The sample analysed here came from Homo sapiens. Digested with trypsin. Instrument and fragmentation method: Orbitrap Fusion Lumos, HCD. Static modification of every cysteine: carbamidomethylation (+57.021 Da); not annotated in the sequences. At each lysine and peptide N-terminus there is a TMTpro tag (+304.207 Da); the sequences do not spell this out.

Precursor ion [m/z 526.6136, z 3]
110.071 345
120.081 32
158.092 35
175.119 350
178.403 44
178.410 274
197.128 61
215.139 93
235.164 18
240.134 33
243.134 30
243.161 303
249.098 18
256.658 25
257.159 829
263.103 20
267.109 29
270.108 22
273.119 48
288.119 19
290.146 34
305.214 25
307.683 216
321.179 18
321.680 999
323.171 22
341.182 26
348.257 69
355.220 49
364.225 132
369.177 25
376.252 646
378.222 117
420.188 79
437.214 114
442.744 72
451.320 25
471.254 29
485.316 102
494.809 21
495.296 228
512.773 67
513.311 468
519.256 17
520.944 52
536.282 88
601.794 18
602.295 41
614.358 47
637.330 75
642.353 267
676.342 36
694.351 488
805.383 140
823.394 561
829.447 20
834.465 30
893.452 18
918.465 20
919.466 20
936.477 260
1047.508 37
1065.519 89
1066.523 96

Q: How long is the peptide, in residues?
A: A total of 11 residues.

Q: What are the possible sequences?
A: AHEIEGTVFDR, very strong

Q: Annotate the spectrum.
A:
321.680	b3^2+
257.159	b2^2+
376.252	b1
823.394	y7
694.351	y6
513.311	b2
175.119	y1
110.071	imm(H)
642.353	b3
936.477	y8
495.296	b2-H2O
805.383	y7-H2O
378.222	b4^2+
437.214	y3
485.316	a2
1066.523	y9 M+1
215.139	int(EI-CO)
1065.519	y9
536.282	y4
420.188	y3-NH3
637.330	y5
442.744	b5^2+
348.257	a1
512.773	b7-H2O^2+
273.119	y2-NH3
614.358	a3
1047.508	y9-H2O
676.342	y6-H2O
158.092	y1-NH3
290.146	y2
120.081	imm(F)
243.134	int(EI)
267.109	int(HE)
471.254	b6^2+
305.214	cleaved tag
270.108	int(EGT-H2O)
919.466	y8-H2O M+1
263.103	int(FD)
918.465	y8-H2O
288.119	int(EGT)
601.794	y10^2+
249.098	int(HE-H2O)
519.256	y4-NH3

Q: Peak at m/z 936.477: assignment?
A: Peak at m/z 936.477, assigned y8: the last 8 residues (IEGTVFDR), charge 1+.

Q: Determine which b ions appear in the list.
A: b1, b2, b3, b4, b5 and b6.

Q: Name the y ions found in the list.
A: y1, y2, y3, y4, y5, y6, y7, y8, y9 and y10.